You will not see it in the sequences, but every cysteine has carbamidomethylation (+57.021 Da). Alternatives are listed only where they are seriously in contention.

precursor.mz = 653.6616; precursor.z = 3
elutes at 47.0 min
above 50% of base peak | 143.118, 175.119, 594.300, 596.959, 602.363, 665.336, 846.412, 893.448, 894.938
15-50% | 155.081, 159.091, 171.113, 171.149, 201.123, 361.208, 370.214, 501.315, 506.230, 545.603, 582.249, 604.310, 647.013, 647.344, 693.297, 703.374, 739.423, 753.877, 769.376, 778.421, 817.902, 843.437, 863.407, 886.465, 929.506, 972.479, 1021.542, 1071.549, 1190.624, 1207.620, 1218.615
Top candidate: GLPGPTNDWKDLAGQAYR [99%]
Theoretical neutral mass: 1957.9646 Da
Cleavages seen: 11 of 17
Observed mass: 1957.963 Da
Order not shown by the fragments: G1-L2, T6-D8, G14-Y17
Annotated peaks:
a2: 143.118
internal PG: 155.081
immonium W: 159.091
b2: 171.113
y1: 175.119
internal PGPTND: 582.249
y5: 594.300
y16^3: 596.959
y10^2: 604.310
y6: 665.336
y13^2: 769.376
y7: 778.421
y14^2: 817.902
y15^2: 846.412
y8: 893.448
y16^2: 894.938
y9: 1021.542
y10: 1207.620
Probably mixed in: VVERFPDEVFHTVINR/3 at m/z 653.01, with y4 501.315, y5 602.363, y6 739.423, b7 843.437, b8 972.479, b9 1071.549, b10 1218.615

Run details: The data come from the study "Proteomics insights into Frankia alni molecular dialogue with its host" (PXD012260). organism=Frankia alni ACN14a. Sample conditions: strain: ACN14a. The digesting enzyme was trypsin. Acquisition was done on Q Exactive.